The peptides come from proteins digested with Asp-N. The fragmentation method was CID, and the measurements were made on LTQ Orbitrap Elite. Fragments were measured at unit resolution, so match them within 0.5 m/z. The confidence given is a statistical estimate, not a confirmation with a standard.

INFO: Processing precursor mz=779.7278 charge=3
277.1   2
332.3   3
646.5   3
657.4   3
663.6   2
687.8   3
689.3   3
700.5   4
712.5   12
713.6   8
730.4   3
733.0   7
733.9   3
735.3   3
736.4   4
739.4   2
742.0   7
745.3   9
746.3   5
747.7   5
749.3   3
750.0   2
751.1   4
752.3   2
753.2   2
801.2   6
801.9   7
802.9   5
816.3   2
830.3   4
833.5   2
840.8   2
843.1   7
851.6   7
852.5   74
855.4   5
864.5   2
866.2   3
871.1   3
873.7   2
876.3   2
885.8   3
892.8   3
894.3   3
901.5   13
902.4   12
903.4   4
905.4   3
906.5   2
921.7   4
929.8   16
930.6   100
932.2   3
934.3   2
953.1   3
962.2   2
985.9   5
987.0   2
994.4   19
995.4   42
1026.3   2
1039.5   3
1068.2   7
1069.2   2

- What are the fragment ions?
  y7 735.3
y13++ 745.3
y16++ +VTL 901.5
y17++ +G 929.8
y18++ +E 994.4
y19++ +F 1068.2
y19+++ 712.5

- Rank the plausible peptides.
  DSFEGVTLNPVMRRKPGFESA
Confidence: 0.99

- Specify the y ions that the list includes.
  y7, y13, y16, y17, y18 and y19.